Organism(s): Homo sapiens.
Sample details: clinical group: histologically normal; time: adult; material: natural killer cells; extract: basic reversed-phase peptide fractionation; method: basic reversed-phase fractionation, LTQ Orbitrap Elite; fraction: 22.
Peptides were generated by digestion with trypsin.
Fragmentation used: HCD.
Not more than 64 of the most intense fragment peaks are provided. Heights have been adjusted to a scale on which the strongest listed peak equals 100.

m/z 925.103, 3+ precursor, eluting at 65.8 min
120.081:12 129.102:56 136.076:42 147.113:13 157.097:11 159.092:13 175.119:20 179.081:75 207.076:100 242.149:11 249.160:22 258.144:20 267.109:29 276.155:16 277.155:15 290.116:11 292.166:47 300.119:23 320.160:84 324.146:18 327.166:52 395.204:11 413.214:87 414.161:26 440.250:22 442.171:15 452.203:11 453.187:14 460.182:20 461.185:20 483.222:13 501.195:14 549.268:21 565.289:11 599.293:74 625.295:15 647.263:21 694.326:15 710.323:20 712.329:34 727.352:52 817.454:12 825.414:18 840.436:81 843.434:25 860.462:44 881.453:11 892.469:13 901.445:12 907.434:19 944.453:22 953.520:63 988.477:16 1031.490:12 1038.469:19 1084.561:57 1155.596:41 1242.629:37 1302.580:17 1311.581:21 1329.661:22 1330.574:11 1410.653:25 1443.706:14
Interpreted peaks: y1 (147.11), y2 (276.16), y3 (413.21), y4 (599.29), y5 (727.35), y6 (840.44), y7 (953.52), y8 (1084.56), y9 (1155.60), y10 (1242.63), y11 (1329.66), y12 (1443.71), b1 (207.08), b2 (320.16), b3 (483.22), b7 (944.45), b8 (1031.49), y1-H2O (129.10), y2-H2O (258.14), y3-H2O (395.20), y5-NH3 (710.32), a1 (179.08), a2 (292.17), internal-LQ (242.15), internal-IY-CO (249.16), internal-HE (267.11), internal-IY (277.16), internal-SAM (290.12), internal-PSD (300.12), internal-WH (324.15), internal-PSDN (414.16), internal-QWH (452.20), internal-WHE (453.19), internal-PSDNS (501.20), internal-LQWH (565.29), imm(F) (120.08), imm(Y) (136.08), imm(W) (159.09)
Rank 1: (carb)-YIYKGFESPSDNSSAMLLQWHEK
Chance of being right: 99%
Matched intensity: 71%
Protein's organism: Homo sapiens